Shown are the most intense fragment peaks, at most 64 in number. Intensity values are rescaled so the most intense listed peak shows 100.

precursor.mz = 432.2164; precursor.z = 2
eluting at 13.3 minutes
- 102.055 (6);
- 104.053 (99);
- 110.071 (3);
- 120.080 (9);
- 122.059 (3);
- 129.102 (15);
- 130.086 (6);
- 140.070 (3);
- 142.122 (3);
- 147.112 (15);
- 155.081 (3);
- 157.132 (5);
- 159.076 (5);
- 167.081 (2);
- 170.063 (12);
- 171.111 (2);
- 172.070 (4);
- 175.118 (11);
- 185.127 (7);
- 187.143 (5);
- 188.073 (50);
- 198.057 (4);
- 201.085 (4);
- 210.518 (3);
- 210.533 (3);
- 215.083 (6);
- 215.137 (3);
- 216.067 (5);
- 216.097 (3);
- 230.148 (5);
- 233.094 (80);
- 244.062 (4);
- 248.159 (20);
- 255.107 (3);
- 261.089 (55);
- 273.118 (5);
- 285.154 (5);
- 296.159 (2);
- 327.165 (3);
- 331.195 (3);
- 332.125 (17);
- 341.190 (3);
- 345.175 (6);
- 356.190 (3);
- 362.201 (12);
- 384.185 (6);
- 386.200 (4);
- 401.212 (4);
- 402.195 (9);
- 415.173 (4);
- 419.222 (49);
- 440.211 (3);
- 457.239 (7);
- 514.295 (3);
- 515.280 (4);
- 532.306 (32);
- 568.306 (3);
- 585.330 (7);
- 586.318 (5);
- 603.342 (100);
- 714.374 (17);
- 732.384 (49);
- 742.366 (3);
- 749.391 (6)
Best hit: MEALGNTK, probability 99%
Modifications: none; Calculated monoisotopic mass: 862.4219 Da; Mass error: -4.2 ppm; Share of listed intensity explained: 79%; Measured neutral mass: 862.418 Da; Order not fixed by the main ion series: none
Fragment matches: 102.055 -> E immonium; 104.053 -> M immonium; 129.102 -> y1-H2O; 130.086 -> y1-NH3; 147.112 -> y1; 157.132 -> internal-AL-CO; 171.111 -> internal-LG; 172.070 -> internal-GN; 185.127 -> internal-AL; 201.085 -> internal-EA; 216.097 -> internal-NT; 230.148 -> y2-H2O; 233.094 -> a2; 248.159 -> y2; 255.107 -> internal-GNT-H2O; 261.089 -> b2; 273.118 -> internal-GNT; 285.154 -> internal-LGN; 332.125 -> b3; 345.175 -> y3-NH3; 356.190 -> internal-ALGN; 362.201 -> y3; 386.200 -> internal-LGNT; 401.212 -> y4-H2O; 402.195 -> y4-NH3; 419.222 -> y4; 514.295 -> y5-H2O; 515.280 -> y5-NH3; 532.306 -> y5; 585.330 -> y6-H2O; 586.318 -> y6-NH3; 603.342 -> y6; 714.374 -> y7-H2O; 732.384 -> y7

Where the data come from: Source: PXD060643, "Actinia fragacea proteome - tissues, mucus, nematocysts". organism=Actinia fragacea. Experimental condition: extract: SDT buffer protein extract, trypsin digest. Digest: trypsin. Instrument used: Q Exactive HF. Fragmentation used: HCD.